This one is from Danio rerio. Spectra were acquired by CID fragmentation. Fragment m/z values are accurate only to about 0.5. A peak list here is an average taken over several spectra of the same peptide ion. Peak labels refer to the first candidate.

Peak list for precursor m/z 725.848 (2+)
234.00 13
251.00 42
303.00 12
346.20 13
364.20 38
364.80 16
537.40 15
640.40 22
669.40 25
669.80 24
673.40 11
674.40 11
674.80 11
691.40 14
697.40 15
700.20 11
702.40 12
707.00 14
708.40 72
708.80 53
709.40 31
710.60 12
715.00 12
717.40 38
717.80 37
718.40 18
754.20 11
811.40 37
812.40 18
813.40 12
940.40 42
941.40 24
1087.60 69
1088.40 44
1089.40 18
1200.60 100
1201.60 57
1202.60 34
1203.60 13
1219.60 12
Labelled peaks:
- 251.00: b2
- 346.20: b3-18
- 364.20: b3
- 537.40: y5
- 640.40: b5
- 669.40: y11^2+
- 697.40: y6
- 717.80: prec-17^2+
- 811.40: y7
- 812.40: y7 M+1
- 940.40: y8
- 941.40: y8 M+1
- 1087.60: y9
- 1088.40: y9 M+1
- 1200.60: y10
- 1201.60: y10 M+1
- 1219.60: b10
Best match: LHLFENC(cam)SFAGR (firm, 99%)
Modified residues: carbamidomethylation on C7
Molecular formula: C64H95N19O18S
Calculated mass: 1449.6823 Da
Share of listed intensity explained: 56%
Backbone bonds with an ion: 8 of 11
Order not shown by the fragments: S8-A10, G11-R12